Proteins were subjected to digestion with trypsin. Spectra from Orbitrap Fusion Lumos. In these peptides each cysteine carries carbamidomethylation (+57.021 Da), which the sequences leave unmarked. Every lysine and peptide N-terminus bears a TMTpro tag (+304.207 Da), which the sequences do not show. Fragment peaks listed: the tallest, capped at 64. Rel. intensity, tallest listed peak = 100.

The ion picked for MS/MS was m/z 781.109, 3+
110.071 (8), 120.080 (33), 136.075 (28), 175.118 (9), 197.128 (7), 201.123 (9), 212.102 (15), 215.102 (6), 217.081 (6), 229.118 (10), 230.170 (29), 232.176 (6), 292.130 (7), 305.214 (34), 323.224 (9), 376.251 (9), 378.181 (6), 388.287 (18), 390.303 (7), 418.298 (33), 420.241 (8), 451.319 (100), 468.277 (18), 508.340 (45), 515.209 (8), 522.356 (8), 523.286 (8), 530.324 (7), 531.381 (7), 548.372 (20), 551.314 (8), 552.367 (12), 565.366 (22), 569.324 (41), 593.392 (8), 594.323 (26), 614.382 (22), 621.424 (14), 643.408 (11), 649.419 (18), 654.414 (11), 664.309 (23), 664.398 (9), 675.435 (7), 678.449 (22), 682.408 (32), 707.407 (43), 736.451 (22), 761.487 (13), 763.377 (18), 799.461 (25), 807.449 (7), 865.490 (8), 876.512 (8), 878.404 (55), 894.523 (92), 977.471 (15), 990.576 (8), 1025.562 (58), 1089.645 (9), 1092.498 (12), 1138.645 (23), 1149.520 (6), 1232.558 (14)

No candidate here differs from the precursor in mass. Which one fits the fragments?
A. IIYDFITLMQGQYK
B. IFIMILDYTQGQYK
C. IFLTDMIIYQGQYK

Answer C: IFLTDMIIYQGQYK. Looking at matched b and y ions, we get 5 for A, 6 for B and 9 for C.

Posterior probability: 99%
Interpreted peaks:
| m/z | ion |
|---|---|
| 451.32 | y1 |
| 894.52 | b5 |
| 1025.56 | b6 |
| 305.21 | tag ion |
| 418.30 | b1 |
| 120.08 | Imm-F |
| 136.08 | Imm-Y |
| 799.46 | y4 |
| 1138.65 | b7 |
| 614.38 | y2 |
| 678.45 | b3 |
| 565.37 | b2 |
| 761.49 | b4-H2O |
| 876.51 | b5-H2O |
| 390.30 | a1 |
Probably mixed in: AM[Oxidation]ALPSSGEGLAFFTFPNIDSPTK (4+, m/z 781.41): b2 523.29, y2 552.37, b3 594.32, y3 649.42, b4 707.41, y4 736.45